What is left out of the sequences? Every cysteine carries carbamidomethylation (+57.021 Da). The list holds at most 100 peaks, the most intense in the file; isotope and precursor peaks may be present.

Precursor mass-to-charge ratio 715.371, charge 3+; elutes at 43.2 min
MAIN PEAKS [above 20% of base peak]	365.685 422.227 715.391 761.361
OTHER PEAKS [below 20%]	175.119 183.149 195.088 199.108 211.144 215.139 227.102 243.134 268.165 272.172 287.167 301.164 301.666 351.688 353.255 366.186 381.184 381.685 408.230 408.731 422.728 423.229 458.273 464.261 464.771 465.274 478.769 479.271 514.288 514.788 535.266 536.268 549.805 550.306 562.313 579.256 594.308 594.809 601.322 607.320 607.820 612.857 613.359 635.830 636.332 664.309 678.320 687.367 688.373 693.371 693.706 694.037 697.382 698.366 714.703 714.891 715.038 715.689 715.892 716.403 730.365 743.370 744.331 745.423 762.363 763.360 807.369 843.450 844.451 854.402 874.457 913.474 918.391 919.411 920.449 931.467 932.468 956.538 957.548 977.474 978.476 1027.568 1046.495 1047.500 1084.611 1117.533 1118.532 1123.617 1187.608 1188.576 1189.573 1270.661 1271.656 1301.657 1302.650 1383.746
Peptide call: HGVLGHELLAADGLPETVCR
Chance of being right: 0.99
Modified residues: only the fixed ones
Molecular formula: C92H150N28O29S
Calculated mass: 2143.0844 Da
Cleavages seen: 14 of 19
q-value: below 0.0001
From protein: HD domain-containing protein (FRAAL3713, Q0RJF6)
Residues: 89-108
Taxon: Frankia alni
Measured neutral mass: 2143.091 Da
Residues whose order the peaks leave open: H1-G2, V3-G5, T17-C19
Fragment matches:
y1	175.119
y4	535.266
y5	664.309
y6	761.361
y6++	381.184
y8	931.467
y9	1046.495
y10	1117.533
y11	1188.576
y12	1301.657
b2	195.088
b5	464.261
b6	601.322
b6++	301.164
b7	730.365
b7++	365.685
b8	843.450
b8++	422.227
b9	956.538
b9++	478.769
b10	1027.568
b10++	514.288
b11++	549.805
b12++	607.320
b13	1270.661
b13++	635.830
b14	1383.746
y6-NH3	744.331
int. LP-CO	183.149
int. PE-CO	199.108
int. LP	211.144
int. EL-CO	215.139
int. PE	227.102
int. EL	243.134
int. GLP	268.165
b6++ 13C	301.666
b7++ 13C	366.186
y6++ 13C	381.685
b8++ 13C	422.728
b8++ 13C2	423.229
b9++ 13C	479.271
b10++ 13C	514.788
y4 13C	536.268
b11++ 13C	550.306
b12++ 13C	607.820
b13++ 13C	636.332
y6 13C	762.363
y6 13C2	763.360
b8 13C	844.451
y8 13C	932.468
b9 13C	957.548
y9 13C	1047.500
y10 13C	1118.532
y11 13C	1189.573
b13 13C	1271.656
y12 13C	1302.650

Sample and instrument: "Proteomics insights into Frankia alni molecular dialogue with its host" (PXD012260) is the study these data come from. Origin (species): Frankia alni ACN14a. Sample details: strain: ACN14a. Protease for the digest: trypsin. The mass spectrometer used for acquisition was Q Exactive.